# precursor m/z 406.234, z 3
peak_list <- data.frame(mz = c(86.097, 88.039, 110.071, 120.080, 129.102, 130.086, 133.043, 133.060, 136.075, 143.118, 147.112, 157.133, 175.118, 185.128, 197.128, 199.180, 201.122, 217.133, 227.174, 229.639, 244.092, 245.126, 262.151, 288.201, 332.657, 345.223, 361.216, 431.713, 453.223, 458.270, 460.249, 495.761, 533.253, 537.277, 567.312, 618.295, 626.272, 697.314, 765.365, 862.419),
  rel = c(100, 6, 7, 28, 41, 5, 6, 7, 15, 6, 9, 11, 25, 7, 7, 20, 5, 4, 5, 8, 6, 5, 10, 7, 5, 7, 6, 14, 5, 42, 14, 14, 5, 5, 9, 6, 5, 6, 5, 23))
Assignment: LLKPFC[Carbamidomethyl]PVSR [99%]
Mods: carbamidomethylation on C6; Calculated mass: 1215.6798 Da; Share of listed intensity explained: 63%; Bond coverage: 8 of 9; Precursor neutral mass: 1215.680 Da; Residues the ladder does not order: none
Assignments:
| m/z | ion |
|---|---|
| 86.097 | imm(L/I) |
| 458.270 | y4 |
| 120.080 | imm(F) |
| 175.118 | y1 |
| 862.419 | y7 |
| 199.180 | a2 |
| 431.713 | y7²⁺ |
| 495.761 | y8²⁺ |
| 262.151 | y2 |
| 229.639 | y4²⁺ |
| 197.128 | int PV |
| 361.216 | y3 |
| 618.295 | y5 |
| 133.043 | imm(C(cam)) |
| 245.126 | y2-NH3 |
| 765.365 | y6 |
| 533.253 | int KPFC[Carbamidomethyl] |
| 227.174 | b2 |

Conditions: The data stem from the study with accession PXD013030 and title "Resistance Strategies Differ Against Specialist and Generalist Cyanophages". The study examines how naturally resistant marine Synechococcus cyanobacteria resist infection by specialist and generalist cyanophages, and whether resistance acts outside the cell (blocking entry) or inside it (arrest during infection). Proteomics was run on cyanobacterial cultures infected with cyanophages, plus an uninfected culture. The sample: organism: Synechococcus; treatment: cyanophage infection. Cleaved with trypsin. Instrument and fragmentation method: Q Exactive, HCD.